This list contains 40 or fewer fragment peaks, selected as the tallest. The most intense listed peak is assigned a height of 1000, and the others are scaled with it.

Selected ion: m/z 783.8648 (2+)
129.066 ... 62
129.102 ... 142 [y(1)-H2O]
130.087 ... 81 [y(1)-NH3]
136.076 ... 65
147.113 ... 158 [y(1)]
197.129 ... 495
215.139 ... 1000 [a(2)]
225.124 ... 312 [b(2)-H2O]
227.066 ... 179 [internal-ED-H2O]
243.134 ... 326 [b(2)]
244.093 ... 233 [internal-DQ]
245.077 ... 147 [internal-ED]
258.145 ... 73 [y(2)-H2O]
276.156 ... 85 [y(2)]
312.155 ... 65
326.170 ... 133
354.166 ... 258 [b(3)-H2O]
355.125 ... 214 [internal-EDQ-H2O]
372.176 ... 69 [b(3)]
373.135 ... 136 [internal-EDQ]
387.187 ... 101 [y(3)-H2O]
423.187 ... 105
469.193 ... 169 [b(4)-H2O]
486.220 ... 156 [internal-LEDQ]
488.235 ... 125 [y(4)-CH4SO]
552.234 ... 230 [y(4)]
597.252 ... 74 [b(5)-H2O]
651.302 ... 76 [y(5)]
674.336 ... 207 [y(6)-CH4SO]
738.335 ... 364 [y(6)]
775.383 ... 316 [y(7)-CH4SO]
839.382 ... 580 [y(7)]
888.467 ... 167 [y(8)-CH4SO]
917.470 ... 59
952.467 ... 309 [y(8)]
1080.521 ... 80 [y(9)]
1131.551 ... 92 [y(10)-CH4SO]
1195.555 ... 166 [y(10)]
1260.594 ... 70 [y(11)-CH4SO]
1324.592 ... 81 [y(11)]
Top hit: ELEDQLTSVM(ox)EEK
Est. probability: 0.99
Alternatives: none
Mods: oxidation on M10
Precursor error: +1.3 ppm
Explained intensity: 87%
Backbone bonds with an ion: 10 of 12
Residues whose order the peaks leave open: E1-L2, M10-E11

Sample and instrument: The peptides come from proteins digested with trypsin. The data come from Q Exactive.